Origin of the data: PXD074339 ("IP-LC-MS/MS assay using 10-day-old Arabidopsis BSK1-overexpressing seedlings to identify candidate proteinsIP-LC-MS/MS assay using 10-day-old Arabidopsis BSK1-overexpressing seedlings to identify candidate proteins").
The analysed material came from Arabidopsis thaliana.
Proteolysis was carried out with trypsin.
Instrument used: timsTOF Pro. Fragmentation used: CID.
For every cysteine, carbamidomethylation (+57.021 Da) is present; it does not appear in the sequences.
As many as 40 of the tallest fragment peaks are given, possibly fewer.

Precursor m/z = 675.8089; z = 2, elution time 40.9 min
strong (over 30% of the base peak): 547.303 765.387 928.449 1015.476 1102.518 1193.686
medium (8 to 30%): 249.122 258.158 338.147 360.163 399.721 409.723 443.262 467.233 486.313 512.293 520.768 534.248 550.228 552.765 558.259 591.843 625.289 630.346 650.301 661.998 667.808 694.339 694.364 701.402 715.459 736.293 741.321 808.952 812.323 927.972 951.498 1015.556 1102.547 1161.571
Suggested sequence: TFSSYAM(+15.99)SWVR
Conf.: near certain, 99%
Modified residues: oxidation on M7; Calculated monoisotopic mass: 1349.6074 Da; Intensity explained: 42%; Cleavage: one end was not made by the enzyme; Order taken from the database: S8-R11
Peak identities: 547.303 (y4) | 694.339 (y5) | 765.387 (y6) | 928.449 (y7) | 1015.476 (y8) | 1102.518 (y9) | 625.289 (y10++) | 249.122 (b2)